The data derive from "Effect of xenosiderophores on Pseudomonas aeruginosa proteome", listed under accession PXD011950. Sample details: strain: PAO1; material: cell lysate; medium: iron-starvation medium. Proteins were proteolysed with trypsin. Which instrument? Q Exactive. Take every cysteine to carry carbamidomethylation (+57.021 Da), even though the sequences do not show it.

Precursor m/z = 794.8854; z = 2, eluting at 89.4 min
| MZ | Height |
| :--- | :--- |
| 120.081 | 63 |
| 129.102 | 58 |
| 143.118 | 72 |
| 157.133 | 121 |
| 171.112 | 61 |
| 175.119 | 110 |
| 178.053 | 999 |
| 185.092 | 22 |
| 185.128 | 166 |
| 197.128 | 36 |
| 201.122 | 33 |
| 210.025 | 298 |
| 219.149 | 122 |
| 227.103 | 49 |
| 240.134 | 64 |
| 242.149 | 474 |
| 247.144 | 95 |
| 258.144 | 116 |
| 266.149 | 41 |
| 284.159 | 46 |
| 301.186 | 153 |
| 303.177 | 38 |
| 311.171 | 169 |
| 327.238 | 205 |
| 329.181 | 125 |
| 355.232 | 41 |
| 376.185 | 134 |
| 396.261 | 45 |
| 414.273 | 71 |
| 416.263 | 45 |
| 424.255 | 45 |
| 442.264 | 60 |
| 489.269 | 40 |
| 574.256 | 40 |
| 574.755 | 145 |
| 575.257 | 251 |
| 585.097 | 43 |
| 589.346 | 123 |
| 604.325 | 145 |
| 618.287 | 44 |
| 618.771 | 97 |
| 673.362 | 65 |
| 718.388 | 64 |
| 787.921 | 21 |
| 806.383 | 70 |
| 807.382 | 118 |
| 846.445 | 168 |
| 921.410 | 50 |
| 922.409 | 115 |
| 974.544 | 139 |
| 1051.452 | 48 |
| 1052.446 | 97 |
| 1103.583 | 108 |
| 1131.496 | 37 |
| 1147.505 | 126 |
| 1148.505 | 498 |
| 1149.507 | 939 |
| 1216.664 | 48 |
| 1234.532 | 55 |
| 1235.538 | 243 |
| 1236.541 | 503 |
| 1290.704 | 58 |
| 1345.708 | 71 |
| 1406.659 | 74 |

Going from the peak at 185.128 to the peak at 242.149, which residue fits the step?
The gap equals 57.021 and corresponds to glycine (G), which has a residue mass of 57.021.

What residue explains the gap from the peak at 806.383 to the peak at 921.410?
gap=115.027; residue=aspartate (D); residue mass=115.027

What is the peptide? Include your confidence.
LAGLSPEDSDGMLQR (99%)

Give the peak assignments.
- 242.15: b3
- 327.24: a4
- 185.13: b2
- 604.33: y5
- 1147.51: y10
- 157.13: a2
- 175.12: y1
- 414.27: a5
- 806.38: y7
- 442.26: b5
- 1234.53: y11
- 921.41: y8
- 416.26: y3
- 424.26: b5-H2O
- 355.23: b4
- 574.26: y10^2+
- 303.18: y2

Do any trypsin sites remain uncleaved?
Missed sites: 0.

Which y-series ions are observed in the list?
y1, y2, y3, y5, y7, y8, y10 and y11.

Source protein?
Methyltransferase domain-containing protein (PA2034, Q9I281), residues 167 to 181.

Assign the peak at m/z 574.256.
The peak at m/z 574.256 is assigned to y10^2+, which represents the last 10 residues (PEDSDGMLQR), charge 2+.